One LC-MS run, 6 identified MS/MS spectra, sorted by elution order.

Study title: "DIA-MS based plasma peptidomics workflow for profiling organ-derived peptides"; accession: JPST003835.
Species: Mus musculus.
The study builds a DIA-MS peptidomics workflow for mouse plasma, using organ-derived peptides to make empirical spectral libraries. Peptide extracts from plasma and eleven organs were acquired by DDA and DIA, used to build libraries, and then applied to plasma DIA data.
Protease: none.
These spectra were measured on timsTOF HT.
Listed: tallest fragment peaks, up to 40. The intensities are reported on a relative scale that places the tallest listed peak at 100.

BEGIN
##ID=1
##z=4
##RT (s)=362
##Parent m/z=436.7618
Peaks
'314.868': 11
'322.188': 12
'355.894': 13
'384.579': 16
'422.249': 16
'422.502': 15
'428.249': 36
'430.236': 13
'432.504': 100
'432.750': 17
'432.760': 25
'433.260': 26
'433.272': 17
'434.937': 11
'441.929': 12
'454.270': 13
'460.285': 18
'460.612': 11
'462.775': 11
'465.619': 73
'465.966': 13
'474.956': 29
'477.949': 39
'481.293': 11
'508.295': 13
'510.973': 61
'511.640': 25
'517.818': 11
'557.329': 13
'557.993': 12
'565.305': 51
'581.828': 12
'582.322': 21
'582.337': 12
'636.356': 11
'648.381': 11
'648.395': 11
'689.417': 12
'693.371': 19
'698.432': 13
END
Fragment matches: 322.188 is y2 +FR, 508.295 is y4 +SV, 565.305 is y5 +G, 636.356 is y6 +A, 693.371 is y7 +G, 581.828 is y11++, 477.949 is y13+++ +IR, 510.973 is y14+++ +V, 441.929 is b13+++, 474.956 is b14+++ +V, 517.818 is b9-NH3++, 432.504 is p-NH3++++
Matches:
1) GRVIRGQRKGAGSVFR [99%]
Molecular formula: C74H130N30O19
Precursor mass error: +3.0 ppm
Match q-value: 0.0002

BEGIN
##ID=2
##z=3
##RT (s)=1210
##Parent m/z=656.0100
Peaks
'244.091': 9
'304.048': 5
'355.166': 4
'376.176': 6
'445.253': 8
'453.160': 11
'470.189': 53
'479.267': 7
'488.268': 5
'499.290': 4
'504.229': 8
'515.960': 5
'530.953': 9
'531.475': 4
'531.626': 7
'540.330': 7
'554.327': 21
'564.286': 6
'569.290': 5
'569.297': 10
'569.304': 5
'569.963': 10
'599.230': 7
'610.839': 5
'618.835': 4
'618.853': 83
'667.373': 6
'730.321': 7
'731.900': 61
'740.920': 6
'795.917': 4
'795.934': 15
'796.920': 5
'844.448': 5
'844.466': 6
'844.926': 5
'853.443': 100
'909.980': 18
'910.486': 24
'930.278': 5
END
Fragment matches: 376.176 is y3 +DLE, 504.229 is y4 +Q, 730.321 is y6 +PE, 499.290 is b5, 554.327 is b11++, 618.853 is b12++ +E, 667.373 is b13++ +P, 731.900 is b14++ +E, 795.934 is b15++ +Q, 853.443 is b16++ +D, 909.980 is b17++ +L, 844.448 is b16-H2O++, 844.926 is b16-NH3++, 244.091 is int. QD, 470.189 is int. PEQD, 910.486 is b17++ M+1
Matches:
1) LKAGEKPNGLVEPEQDLE [90%]
Molecular formula: C85H140N22O31
Precursor mass error: +1.4 ppm
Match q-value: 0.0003

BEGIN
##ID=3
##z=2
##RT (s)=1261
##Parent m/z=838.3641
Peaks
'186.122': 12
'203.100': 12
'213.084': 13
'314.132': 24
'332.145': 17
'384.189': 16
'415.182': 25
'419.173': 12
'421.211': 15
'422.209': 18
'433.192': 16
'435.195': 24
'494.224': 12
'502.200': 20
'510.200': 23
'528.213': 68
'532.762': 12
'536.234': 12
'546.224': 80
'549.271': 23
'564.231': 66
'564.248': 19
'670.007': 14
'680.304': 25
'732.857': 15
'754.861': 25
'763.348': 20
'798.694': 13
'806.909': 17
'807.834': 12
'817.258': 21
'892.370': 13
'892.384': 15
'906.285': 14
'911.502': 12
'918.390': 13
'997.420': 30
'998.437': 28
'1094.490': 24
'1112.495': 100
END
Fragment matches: 203.100 is y2 +SP, 332.145 is y3 +E, 433.192 is y4 +T, 918.390 is y8, 435.195 is b4, 564.231 is b5 +E, 1112.495 is b10, 314.132 is y3-H2O, 415.182 is y4-H2O, 997.420 is y9-H2O, 546.224 is b5-H2O, 1094.490 is b10-H2O, 421.211 is int. EPPP, 549.271 is int. PPPEQ, 680.304 is int. PPPEQM
Matches:
1) TMTTEPPPEQMTESP [99%]
Molecular formula: C69H110N16O28S2
Precursor mass error: +1.2 ppm
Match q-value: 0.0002

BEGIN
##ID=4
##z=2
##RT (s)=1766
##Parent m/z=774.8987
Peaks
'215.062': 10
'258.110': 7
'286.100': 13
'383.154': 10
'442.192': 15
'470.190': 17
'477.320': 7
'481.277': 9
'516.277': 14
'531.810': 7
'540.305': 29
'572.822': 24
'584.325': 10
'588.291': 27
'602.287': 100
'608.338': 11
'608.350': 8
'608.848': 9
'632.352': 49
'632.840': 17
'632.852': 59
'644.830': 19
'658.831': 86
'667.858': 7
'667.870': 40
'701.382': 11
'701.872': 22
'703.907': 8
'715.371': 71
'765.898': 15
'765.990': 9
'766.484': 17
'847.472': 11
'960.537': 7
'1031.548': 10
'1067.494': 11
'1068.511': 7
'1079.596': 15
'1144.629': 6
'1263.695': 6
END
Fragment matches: 1079.596 is y9, 540.305 is y9++, 1263.695 is y11 +PS, 632.352 is y11++, 667.870 is y12++ +A, 286.100 is b3 +[Acetyl]-GDA, 383.154 is b4 +P, 470.190 is b5 +S, 602.287 is b11++, 658.831 is b12++ +L, 715.371 is b13++ +I, 258.110 is a3, 442.192 is a5, 765.898 is p-H2O++, 477.320 is int. LHLI, 632.852 is y11++ M+1
Matches:
1) [Acetyl]-GDAPSPEEKLHLIT [99%]
Molecular formula: C68H109N17O24
Precursor mass error: -0.2 ppm
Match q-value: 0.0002

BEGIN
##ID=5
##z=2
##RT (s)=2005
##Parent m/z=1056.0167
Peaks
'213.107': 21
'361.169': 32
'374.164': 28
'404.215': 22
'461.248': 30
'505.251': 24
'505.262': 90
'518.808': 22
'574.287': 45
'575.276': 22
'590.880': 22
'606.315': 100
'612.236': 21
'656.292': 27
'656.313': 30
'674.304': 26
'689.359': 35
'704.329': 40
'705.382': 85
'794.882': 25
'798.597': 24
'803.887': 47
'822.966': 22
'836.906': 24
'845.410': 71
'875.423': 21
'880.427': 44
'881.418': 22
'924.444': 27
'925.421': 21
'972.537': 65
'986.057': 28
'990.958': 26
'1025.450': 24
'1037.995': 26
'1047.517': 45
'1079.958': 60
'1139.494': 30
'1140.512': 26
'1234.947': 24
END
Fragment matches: 404.215 is y4, 505.262 is y5 +T, 606.315 is y6 +T, 705.382 is y7 +V, 972.537 is y10 +PAV, 674.304 is b8, 1025.450 is b11 +SYT, 1139.494 is b12 +N, 656.292 is b8-H2O, 1047.517 is p-NH3++
Matches:
1) AGNGSSSLSYTNPAVVTTSANL [90%]
Molecular formula: C88H143N25O35
Precursor mass error: +0.5 ppm
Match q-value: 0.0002

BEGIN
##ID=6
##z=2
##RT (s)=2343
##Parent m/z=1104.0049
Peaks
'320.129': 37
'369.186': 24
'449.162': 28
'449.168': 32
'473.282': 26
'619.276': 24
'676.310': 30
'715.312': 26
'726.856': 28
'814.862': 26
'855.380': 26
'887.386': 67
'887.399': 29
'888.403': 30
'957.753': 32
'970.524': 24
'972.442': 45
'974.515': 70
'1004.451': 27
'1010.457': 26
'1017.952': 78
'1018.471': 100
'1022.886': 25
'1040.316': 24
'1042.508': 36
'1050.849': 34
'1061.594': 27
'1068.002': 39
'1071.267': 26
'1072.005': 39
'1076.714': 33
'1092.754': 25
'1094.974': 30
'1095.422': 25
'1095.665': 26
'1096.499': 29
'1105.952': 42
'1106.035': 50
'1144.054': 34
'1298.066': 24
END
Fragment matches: 320.129 is y3 +M[Oxidation]PG, 449.168 is y4 +E, 619.276 is y6 +GI, 676.310 is y7 +G, 887.399 is y9 +PN, 1017.952 is b19++, 814.862 is b16-NH3++, 1072.005 is p-CH4SO++, 1094.974 is p-H2O++, 888.403 is y9 M+1
Matches:
1) GMSQTVGHLDFFPNGGIEM[Oxidation]PG [90%]
Molecular formula: C96H143N25O31S2
Precursor mass error: +5.9 ppm
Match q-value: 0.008